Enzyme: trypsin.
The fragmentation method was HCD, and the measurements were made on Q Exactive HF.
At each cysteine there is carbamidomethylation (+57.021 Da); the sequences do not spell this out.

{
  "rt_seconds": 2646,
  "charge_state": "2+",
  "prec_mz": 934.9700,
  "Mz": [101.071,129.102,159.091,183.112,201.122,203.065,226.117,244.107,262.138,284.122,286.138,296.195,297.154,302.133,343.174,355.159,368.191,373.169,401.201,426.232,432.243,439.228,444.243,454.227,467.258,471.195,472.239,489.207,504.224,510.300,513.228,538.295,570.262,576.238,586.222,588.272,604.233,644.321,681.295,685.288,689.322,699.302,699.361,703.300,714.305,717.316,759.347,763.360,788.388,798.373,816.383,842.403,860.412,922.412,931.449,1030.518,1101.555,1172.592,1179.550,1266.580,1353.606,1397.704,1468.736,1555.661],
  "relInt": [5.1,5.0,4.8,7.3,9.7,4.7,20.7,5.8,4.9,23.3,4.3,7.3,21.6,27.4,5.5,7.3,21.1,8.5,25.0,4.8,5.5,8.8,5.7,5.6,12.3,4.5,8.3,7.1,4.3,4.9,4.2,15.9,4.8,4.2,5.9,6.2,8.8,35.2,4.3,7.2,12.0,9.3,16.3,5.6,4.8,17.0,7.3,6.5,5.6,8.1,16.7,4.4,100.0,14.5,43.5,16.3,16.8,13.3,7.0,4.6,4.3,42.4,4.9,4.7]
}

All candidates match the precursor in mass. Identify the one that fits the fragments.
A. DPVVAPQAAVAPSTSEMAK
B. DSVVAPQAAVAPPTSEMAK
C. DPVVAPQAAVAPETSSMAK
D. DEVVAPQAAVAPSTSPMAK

Option B: DSVVAPQAAVAPPTSEMAK. b and y ions that find a matching peak: 0 for A, 13 for B, 0 for C and 0 for D.

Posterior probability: 99%
Fragment matches:
ion	m/z
Imm-Q	101.07
y1-H2O	129.10
y2-NH3	201.12
b2	203.07
int(PQ)	226.12
b3-H2O	284.12
int(PTS)	286.14
int(APQ)	297.15
b3	302.13
int(APQA)	368.19
b4	401.20
a5	444.24
b5-H2O	454.23
int(PQAAV)	467.26
b5	472.24
int(PQAAVA)	538.30
y14²⁺	699.36
y7	763.36
y8-H2O	842.40
y8	860.41
y9	931.45
y10	1030.52
y11	1101.56
y12	1172.59
y14	1397.70
y15	1468.74